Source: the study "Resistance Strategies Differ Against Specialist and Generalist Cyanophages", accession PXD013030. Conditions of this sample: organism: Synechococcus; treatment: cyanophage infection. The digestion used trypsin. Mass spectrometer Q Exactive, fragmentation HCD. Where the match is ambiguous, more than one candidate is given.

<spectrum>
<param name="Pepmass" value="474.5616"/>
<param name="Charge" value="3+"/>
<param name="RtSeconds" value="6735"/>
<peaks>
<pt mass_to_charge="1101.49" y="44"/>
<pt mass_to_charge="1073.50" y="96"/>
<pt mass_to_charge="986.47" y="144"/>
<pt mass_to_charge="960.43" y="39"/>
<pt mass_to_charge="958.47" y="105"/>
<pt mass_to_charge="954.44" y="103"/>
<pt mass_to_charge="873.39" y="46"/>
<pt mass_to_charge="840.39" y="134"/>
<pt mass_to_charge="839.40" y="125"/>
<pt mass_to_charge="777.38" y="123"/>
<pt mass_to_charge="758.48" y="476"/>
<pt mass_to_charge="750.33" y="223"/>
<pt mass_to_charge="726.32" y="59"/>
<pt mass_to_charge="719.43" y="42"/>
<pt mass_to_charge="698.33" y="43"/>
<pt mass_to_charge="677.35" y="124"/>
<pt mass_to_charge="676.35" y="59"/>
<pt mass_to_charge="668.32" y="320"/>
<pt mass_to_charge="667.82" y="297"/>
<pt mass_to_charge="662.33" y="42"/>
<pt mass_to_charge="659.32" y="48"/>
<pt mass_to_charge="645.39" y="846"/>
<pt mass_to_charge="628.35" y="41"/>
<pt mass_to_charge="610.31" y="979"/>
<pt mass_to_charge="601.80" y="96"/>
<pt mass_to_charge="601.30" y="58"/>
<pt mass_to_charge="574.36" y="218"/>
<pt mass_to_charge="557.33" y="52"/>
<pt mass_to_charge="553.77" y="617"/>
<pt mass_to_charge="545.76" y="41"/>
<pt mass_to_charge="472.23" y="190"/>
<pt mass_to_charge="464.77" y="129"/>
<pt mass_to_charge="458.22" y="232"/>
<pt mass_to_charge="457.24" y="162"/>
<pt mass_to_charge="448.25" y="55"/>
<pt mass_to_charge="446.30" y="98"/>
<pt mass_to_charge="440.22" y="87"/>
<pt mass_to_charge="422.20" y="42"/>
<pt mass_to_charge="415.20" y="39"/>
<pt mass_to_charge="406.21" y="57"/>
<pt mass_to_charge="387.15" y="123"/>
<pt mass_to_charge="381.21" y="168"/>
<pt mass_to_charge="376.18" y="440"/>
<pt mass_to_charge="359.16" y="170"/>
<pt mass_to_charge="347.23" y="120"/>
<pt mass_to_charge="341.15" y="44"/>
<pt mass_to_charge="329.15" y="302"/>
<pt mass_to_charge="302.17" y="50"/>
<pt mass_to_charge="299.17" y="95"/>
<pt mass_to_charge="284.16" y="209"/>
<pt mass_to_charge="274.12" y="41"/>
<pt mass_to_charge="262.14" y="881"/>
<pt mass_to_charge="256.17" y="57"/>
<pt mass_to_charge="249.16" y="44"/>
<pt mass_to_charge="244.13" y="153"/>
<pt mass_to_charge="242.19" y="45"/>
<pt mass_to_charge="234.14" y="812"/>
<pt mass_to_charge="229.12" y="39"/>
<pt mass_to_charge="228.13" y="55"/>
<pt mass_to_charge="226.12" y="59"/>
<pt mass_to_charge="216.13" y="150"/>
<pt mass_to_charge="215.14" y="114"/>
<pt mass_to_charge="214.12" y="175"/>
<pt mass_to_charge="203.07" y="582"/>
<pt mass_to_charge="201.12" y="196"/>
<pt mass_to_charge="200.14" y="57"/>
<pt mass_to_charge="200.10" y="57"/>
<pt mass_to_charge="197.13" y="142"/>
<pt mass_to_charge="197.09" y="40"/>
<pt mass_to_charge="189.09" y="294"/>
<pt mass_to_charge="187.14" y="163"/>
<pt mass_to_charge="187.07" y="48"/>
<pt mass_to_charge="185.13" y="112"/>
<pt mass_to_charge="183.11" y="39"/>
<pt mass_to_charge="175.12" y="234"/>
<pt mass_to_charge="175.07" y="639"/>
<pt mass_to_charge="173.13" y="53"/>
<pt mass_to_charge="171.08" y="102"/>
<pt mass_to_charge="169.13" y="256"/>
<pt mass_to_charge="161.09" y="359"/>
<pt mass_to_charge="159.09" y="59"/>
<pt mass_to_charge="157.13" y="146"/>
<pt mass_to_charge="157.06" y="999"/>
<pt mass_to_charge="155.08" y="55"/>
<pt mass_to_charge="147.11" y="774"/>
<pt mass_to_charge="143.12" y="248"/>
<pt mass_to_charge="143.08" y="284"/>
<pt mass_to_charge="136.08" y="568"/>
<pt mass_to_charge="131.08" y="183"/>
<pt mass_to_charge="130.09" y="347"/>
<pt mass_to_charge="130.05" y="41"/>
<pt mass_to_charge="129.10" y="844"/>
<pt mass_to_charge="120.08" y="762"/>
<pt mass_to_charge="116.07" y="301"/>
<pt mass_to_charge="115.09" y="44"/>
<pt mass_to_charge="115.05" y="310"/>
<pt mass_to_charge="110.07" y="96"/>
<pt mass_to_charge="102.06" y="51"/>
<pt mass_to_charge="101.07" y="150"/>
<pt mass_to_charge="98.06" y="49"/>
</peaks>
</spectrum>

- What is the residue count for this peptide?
  11 residues long.

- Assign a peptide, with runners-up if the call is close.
  SDLYRENYFSK
Confidence in the match: 99%

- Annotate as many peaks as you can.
  - 147.11: y1
- 234.14: y2
- 381.21: y3
- 472.23: y7++
- 553.77: y8++
- 610.31: y9++
- 667.82: y10++
- 203.07: b2
- 129.10: y1-H2O
- 130.09: y1-NH3
- 216.13: y2-H2O
- 601.30: y9-H2O++
- 601.80: y9-NH3++
- 175.07: a2
- 102.06: immonium E
- 120.08: immonium F
- 136.08: immonium Y
- 668.32: y10++ 13C

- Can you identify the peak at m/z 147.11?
  m/z 147.11 is assigned as y1, that is, the last residue (K), charge 1+.